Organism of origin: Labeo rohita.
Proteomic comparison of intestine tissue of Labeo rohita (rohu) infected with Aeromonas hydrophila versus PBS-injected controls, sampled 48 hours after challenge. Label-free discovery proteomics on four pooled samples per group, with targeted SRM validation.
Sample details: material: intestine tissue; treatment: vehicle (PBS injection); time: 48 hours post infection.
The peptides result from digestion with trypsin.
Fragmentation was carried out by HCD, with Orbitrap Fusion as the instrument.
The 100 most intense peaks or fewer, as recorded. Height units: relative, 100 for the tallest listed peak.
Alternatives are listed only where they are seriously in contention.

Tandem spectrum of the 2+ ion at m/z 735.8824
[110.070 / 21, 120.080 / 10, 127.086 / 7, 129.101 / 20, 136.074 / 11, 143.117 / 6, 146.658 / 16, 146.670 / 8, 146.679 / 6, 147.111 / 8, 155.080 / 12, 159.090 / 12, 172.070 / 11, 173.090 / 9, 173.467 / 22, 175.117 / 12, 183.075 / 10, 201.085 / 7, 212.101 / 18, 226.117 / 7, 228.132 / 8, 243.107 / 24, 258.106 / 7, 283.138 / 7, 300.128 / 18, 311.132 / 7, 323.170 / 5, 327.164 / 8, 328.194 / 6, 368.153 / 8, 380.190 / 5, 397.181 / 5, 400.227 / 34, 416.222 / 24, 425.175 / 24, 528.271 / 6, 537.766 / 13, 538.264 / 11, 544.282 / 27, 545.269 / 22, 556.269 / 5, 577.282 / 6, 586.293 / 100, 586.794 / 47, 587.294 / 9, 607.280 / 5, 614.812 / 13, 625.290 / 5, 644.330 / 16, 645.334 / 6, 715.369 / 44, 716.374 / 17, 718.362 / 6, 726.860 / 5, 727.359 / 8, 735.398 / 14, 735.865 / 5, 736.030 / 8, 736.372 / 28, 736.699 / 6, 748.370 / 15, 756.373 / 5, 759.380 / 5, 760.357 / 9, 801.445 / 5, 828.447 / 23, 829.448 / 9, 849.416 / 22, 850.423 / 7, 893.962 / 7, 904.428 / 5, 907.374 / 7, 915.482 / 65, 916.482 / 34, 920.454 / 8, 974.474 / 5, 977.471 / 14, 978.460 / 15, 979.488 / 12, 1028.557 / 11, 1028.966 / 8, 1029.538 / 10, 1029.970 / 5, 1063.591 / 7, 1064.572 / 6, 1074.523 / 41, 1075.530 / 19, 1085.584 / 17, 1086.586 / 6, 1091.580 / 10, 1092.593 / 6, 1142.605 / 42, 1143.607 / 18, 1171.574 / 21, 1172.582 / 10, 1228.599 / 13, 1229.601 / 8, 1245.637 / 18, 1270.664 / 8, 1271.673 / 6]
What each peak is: 175.12 y1 +R, 416.22 y4 +GPS, 545.27 y5 +E, 644.33 y6 +V, 715.37 y7 +A, 828.45 y8 +I, 915.48 y9 +S, 1028.56 y10 +L, 1085.58 y11 +G, 1142.61 y12 +G, 1270.66 y14 +GA, 201.09 b2 +EA, 258.11 b3 +G, 556.27 b7, 183.08 b2-H2O, 311.13 b4-H2O, 368.15 b5-H2O, 425.18 b6-H2O, 625.29 b8-H2O, 173.09 a2, 528.27 a7, 727.36 p-NH3²⁺, 228.13 GGL internal, 243.11 GAGG internal, 645.33 y6 isotope, 716.37 y7 isotope, 829.45 y8 isotope, 916.48 y9 isotope, 1086.59 y11 isotope, 1143.61 y12 isotope, 1271.67 y14 isotope
Proposed sequence: EAGAGGLSIAVEGPSR
ID confidence: 0.99
Modifications: none
Chemical formula: C61H103N19O23
Error: +1.9 ppm
Bonds covered: 12 of 15
Organism: Labeo rohita
Neutral mass: 1469.750 Da
Order not shown by the fragments: E1-A2, G13-S15